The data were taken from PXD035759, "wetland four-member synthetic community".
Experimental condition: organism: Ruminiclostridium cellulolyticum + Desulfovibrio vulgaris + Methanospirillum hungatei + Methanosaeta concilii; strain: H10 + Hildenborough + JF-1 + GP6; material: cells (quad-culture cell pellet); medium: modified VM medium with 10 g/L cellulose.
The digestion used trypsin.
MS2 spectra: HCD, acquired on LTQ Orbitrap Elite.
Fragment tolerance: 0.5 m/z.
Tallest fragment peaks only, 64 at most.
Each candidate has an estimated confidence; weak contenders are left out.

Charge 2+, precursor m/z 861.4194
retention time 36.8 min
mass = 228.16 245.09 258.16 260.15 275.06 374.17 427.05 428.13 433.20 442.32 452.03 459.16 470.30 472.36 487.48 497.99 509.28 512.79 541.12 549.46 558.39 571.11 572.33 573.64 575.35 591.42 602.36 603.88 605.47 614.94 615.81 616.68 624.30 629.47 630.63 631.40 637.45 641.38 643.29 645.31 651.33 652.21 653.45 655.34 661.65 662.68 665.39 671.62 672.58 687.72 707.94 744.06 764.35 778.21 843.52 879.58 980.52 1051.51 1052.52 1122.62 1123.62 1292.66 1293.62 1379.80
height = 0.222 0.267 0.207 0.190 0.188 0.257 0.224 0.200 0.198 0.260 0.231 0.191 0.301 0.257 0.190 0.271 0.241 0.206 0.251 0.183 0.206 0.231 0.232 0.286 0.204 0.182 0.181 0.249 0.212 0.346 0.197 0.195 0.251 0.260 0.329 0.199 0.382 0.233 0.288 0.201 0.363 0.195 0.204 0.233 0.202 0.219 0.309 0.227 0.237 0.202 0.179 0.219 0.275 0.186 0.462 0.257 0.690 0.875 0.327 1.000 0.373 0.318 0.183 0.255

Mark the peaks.
228.16 (b2), 258.16 (y2-NH3), 433.20 (y4), 470.30 (b5-NH3), 572.33 (a6), 643.29 (a7), 651.33 (y5), 652.21 (y5 isotope), 653.45 (b7-H2O), 764.35 (y6), 843.52 (b9), 879.58 (y7), 980.52 (y8), 1051.51 (y9), 1052.52 (y9 isotope), 1122.62 (y10), 1123.62 (y10 isotope), 1292.66 (y12), 1293.62 (y12 isotope), 1379.80 (y13)

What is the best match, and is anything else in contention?
INDSGLAATDLW(+31.99)SAQK
Certainty: good

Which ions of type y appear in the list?
y4, y5, y6, y7, y8, y9, y10, y12 and y13.